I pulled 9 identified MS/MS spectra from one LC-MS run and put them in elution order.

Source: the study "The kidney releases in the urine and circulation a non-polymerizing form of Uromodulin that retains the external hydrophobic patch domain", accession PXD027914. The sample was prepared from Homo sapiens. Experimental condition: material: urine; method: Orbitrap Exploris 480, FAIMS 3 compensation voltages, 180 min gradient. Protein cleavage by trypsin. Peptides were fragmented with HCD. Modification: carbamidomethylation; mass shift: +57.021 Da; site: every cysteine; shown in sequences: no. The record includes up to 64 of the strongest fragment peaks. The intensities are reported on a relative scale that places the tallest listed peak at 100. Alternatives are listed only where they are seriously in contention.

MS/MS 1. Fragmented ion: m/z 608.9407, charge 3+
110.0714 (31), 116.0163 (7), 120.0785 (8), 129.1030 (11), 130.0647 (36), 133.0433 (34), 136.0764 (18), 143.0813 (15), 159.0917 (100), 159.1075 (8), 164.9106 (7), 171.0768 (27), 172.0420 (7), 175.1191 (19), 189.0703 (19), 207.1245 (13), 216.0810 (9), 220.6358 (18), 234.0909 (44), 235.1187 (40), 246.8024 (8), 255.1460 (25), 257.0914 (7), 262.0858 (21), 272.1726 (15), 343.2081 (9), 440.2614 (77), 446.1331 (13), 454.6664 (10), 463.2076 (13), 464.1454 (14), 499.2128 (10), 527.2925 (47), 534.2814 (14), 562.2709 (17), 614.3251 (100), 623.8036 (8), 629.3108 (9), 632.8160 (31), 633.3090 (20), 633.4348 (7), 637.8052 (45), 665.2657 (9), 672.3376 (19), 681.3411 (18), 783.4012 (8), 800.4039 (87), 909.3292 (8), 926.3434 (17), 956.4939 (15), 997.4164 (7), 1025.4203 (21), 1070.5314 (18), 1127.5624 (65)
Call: CTSDPHGNGVWSSPAPR
Assignment confidence: 99%
Precursor mass error: -0.4 ppm
Share of listed intensity explained: 75%
Fragment annotation: 175.1191 y1; 272.1726 y2; 343.2081 y3; 440.2614 y4; 220.6358 y4^2; 527.2925 y5; 614.3251 y6; 800.4039 y7; 956.4939 y9; 1070.5314 y10; 1127.5624 y11; 632.8160 y12^2; 681.3411 y13^2; 262.0858 b2; 464.1454 b4; 926.3434 b9; 1025.4203 b10; 255.1460 y2-NH3; 623.8036 y12-H2O^2; 672.3376 y13-H2O^2; 446.1331 b4-H2O; 454.6664 b9-H2O^2; 133.0433 a1; 234.0909 a2; 997.4164 a10; 207.1245 internal-PH-CO; 235.1187 internal-PH; 463.2076 internal-PHGNG; 562.2709 internal-PHGNGV; 110.0714 imm. H; 159.0917 imm. W

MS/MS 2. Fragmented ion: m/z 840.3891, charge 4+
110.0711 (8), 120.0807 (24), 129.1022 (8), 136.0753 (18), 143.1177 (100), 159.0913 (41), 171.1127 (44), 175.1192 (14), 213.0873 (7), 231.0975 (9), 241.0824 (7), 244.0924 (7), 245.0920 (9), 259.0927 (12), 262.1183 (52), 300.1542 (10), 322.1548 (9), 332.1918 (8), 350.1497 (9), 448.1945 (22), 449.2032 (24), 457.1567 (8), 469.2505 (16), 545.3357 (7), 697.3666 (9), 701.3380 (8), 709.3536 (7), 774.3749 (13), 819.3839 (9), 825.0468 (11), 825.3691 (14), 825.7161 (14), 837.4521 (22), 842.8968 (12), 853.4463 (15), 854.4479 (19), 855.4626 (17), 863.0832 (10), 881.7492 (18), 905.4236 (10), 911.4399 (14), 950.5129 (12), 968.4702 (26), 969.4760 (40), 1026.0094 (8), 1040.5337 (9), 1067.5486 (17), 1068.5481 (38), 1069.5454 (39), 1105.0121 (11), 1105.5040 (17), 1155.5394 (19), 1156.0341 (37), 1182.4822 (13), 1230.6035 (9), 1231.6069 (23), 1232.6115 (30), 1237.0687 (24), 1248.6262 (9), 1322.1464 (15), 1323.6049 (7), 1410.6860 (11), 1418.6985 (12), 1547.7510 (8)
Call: AVEETDAGLYTCNLHHHYCHLYESLAVR
Assignment confidence: 99%
Precursor mass error: -0.7 ppm
Share of listed intensity explained: 42%
Fragment annotation: 175.1192 y1; 545.3357 y5; 837.4521 y7; 950.5129 y8; 1410.6860 y11; 1547.7510 y12; 774.3749 y12^2; 842.8968 y13^2; 911.4399 y14^2; 1105.0121 y17^2; 1155.5394 y18^2; 1237.0687 y19^2; 825.0468 y19^3; 1322.1464 y21^2; 881.7492 y21^3; 905.4236 y22^3; 171.1127 b2; 300.1542 b3; 1230.6035 y10-NH3; 143.1177 a2; 244.0924 internal-DAG; 110.0711 imm. H; 136.0753 imm. Y; 1105.5040 y17^2 13C; 1156.0341 y18^2 13C
Probable co-eluting peptide: FNWYVDGVEVHNAK (2+, m/z 839.40): 262.1183 b2; 332.1918 y3; 448.1945 b3; 469.2505 y4; 697.3666 y6; 1067.5486 y10

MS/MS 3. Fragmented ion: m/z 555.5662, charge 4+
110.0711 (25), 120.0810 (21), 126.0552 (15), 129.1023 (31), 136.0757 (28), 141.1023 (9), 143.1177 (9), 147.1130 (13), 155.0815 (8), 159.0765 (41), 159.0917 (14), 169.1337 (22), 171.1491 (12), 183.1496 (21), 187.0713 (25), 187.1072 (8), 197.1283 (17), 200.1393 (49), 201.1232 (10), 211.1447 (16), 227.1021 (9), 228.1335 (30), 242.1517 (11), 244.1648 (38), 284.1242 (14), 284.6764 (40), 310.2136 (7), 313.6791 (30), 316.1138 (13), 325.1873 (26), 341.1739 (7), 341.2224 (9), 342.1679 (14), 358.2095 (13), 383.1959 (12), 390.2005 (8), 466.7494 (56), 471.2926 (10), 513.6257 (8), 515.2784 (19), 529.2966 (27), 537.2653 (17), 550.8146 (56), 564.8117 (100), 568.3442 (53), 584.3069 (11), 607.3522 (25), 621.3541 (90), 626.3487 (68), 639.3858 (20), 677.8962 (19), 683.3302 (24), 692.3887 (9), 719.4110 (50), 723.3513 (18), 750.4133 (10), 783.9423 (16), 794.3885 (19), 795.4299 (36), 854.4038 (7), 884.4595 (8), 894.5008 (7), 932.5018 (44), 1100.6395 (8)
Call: NIIQKFEKVPEGPIPPSTPK
Assignment confidence: 90%
Precursor mass error: -0.2 ppm
Share of listed intensity explained: 24%
Fragment annotation: 147.1130 y1; 244.1648 y2; 529.2966 y5; 626.3487 y6; 313.6791 y6^2; 228.1335 b2; 341.2224 b3; 1100.6395 b9; 692.3887 b12^2; 894.5008 b16^2; 129.1023 y1-H2O; 200.1393 a2; 284.1242 internal-PEG; 120.0810 imm. F

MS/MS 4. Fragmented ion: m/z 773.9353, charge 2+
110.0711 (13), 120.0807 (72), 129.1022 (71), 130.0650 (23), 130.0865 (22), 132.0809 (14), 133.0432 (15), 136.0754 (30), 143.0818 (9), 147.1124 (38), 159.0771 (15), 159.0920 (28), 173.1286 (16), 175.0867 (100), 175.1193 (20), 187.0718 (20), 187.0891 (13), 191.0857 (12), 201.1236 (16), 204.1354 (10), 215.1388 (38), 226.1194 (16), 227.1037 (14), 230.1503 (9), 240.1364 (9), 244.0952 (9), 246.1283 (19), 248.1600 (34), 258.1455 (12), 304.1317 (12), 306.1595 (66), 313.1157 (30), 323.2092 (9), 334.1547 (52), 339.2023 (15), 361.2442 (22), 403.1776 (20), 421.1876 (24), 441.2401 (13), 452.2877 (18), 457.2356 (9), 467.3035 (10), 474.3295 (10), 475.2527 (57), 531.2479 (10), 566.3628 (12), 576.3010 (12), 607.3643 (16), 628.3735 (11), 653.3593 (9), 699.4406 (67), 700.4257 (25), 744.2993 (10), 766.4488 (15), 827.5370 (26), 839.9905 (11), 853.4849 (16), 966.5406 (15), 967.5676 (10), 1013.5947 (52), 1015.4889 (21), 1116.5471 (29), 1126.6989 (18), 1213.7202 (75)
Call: FWSLGEKPQILTK
Assignment confidence: 99%
Precursor mass error: +0.3 ppm
Share of listed intensity explained: 58%
Fragment annotation: 147.1124 y1; 248.1600 y2; 361.2442 y3; 474.3295 y4; 699.4406 y6; 827.5370 y7; 1013.5947 y9; 1126.6989 y10; 1213.7202 y11; 607.3643 y11^2; 334.1547 b2; 421.1876 b3; 129.1022 y1-H2O; 130.0865 y1-NH3; 230.1503 y2-H2O; 403.1776 b3-H2O; 306.1595 a2; 159.0771 internal-GE-CO; 173.1286 internal-SL-CO; 187.0718 internal-GE; 201.1236 internal-SL; 215.1388 internal-LT; 226.1194 internal-PQ; 240.1364 internal-EK-H2O; 258.1455 internal-EK; 339.2023 internal-PQI; 452.2877 internal-PQIL; 120.0807 imm. F; 159.0920 imm. W

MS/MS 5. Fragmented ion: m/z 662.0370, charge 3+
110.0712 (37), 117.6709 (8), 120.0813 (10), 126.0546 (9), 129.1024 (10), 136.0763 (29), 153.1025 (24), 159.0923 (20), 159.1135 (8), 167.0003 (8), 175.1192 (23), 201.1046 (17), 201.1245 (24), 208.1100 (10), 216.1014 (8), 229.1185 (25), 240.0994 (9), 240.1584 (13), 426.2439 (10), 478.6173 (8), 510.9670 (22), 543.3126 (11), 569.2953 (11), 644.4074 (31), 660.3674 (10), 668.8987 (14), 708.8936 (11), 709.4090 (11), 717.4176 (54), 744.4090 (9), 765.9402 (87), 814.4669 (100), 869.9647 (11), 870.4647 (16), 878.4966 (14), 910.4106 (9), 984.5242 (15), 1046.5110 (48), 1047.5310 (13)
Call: VEQPPPPRNPLDGSVLLR
Assignment confidence: 90%
Precursor mass error: -0.5 ppm
Share of listed intensity explained: 47%
Fragment annotation: 175.1192 y1; 644.4074 y6; 717.4176 y13^2; 765.9402 y14^2; 814.4669 y15^2; 543.3126 y15^3; 878.4966 y16^2; 229.1185 b2; 201.1245 a2; 569.2953 internal-PLDGSV

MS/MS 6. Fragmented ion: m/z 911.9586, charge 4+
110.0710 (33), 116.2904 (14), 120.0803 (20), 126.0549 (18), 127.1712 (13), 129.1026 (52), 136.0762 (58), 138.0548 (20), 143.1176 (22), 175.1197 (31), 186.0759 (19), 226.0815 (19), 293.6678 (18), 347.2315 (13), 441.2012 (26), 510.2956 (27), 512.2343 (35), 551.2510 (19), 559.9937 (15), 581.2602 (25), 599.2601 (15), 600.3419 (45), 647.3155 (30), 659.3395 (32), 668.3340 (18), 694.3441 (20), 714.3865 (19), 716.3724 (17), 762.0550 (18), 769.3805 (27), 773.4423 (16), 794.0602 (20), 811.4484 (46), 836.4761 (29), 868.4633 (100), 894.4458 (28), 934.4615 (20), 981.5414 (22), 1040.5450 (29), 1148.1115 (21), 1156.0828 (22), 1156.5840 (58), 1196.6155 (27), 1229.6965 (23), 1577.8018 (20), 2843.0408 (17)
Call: QDHGLIVSGPSKDPDLASGHGPYSFTLGPNPTVQR
Assignment confidence: 90%
Precursor mass error: +0.9 ppm
Share of listed intensity explained: 46%
Fragment annotation: 175.1197 y1; 600.3419 y5; 714.3865 y6; 811.4484 y7; 868.4633 y8; 981.5414 y9; 1156.0828 y22^2; 551.2510 b5; 716.3724 b14^2; 226.0815 b2-H2O; 647.3155 b6-NH3; 441.2012 internal-DPDL; 110.0710 imm. H; 120.0803 imm. F; 136.0762 imm. Y; 1156.5840 y22^2 13C

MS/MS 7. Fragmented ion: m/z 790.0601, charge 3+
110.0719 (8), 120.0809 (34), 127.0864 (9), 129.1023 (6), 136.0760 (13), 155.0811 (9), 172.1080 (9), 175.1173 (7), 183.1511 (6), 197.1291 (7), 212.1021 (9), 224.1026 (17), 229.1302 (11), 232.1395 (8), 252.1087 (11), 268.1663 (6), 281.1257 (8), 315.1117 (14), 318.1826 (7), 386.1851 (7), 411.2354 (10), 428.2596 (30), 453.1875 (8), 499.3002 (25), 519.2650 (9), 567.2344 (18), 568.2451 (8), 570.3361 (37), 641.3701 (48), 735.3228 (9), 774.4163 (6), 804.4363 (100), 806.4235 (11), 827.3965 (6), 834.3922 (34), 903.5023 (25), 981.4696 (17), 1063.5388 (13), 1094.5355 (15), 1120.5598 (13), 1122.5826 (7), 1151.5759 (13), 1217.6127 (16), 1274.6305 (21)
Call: WEHNPAVFLGPGCVYAAAPVGR
Assignment confidence: 99%
Precursor mass error: +0.1 ppm
Share of listed intensity explained: 84%
Fragment annotation: 175.1173 y1; 232.1395 y2; 428.2596 y4; 499.3002 y5; 570.3361 y6; 641.3701 y7; 804.4363 y8; 903.5023 y9; 1063.5388 y10; 1120.5598 y11; 1217.6127 y12; 1274.6305 y13; 453.1875 b3; 567.2344 b4; 735.3228 b6; 834.3922 b7; 981.4696 b8; 1094.5355 b9; 1151.5759 b10; 411.2354 y4-NH3; 127.0864 internal-GP-CO; 155.0811 internal-GP; 197.1291 internal-PV; 212.1021 internal-NP; 252.1087 internal-HN; 268.1663 internal-PAV; 315.1117 internal-PGC; 318.1826 internal-AVF; 110.0719 imm. H; 120.0809 imm. F; 136.0760 imm. Y

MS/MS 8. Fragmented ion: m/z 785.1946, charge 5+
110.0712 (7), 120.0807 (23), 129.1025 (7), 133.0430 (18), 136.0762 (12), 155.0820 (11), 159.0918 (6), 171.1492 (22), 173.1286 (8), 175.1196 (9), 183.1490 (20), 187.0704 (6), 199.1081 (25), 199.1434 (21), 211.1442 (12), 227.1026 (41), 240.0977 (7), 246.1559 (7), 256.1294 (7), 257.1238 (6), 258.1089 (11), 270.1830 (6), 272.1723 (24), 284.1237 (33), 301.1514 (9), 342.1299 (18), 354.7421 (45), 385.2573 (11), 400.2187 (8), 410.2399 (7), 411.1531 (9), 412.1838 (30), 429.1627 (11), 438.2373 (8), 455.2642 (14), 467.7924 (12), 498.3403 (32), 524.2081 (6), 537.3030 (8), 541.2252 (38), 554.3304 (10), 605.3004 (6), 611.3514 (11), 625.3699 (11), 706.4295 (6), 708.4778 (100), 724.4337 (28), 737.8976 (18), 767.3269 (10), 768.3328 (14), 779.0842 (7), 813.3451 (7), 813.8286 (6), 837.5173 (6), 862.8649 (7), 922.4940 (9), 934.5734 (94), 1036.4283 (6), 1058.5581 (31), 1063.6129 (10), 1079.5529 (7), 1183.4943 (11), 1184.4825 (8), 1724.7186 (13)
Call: VVAQGVGIPEDSIFTM(ox)ADRGECVPGEQEPEPILIPR
Assignment confidence: 90%
Precursor mass error: +2.0 ppm
Share of listed intensity explained: 77%
Fragment annotation: 175.1196 y1; 272.1723 y2; 385.2573 y3; 498.3403 y4; 708.4778 y6; 354.7421 y6^2; 837.5173 y7; 934.5734 y8; 467.7924 y8^2; 1063.6129 y9; 737.8976 y13^2; 199.1434 b2; 270.1830 b3; 455.2642 b5; 554.3304 b6; 611.3514 b7; 724.4337 b8; 438.2373 b5-NH3; 537.3030 b6-NH3; 706.4295 b8-H2O; 171.1492 a2; 155.0820 internal-PG; 183.1490 internal-IP-CO; 187.0704 internal-AD; 199.1081 internal-PE-CO; 211.1442 internal-IP; 227.1026 internal-PE; 240.0977 internal-EQ-H2O; 257.1238 internal-AQG; 258.1089 internal-EQ; 284.1237 internal-PGE; 342.1299 internal-PED; 412.1838 internal-PGEQ; 429.1627 internal-PEDS; 541.2252 internal-PGEQE; 120.0807 imm. F; 133.0430 imm. C(cam)

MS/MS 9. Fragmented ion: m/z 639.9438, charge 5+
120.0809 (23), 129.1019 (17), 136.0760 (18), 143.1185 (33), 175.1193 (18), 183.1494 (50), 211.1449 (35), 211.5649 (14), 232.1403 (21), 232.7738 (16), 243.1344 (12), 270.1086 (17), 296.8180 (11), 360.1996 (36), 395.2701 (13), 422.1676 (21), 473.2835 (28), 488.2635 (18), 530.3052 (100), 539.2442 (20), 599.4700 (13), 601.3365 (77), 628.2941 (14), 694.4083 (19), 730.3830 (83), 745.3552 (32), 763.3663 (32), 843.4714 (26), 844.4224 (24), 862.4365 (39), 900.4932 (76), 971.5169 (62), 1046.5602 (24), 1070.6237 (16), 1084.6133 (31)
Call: EGKEYGVVLAPDGSTVAVEPLLAGLEAGLQGR
Assignment confidence: 90%
Precursor mass error: +0.1 ppm
Share of listed intensity explained: 79%
Fragment annotation: 175.1193 y1; 232.1403 y2; 360.1996 y3; 473.2835 y4; 530.3052 y5; 601.3365 y6; 730.3830 y7; 843.4714 y8; 900.4932 y9; 971.5169 y10; 1084.6133 y11; 763.3663 b7; 862.4365 b8; 488.2635 b9^2; 1046.5602 b10; 745.3552 b7-H2O; 844.4224 b8-H2O; 183.1494 internal-PL-CO; 211.1449 internal-PL; 243.1344 internal-LE; 270.1086 internal-PDG; 136.0760 imm. Y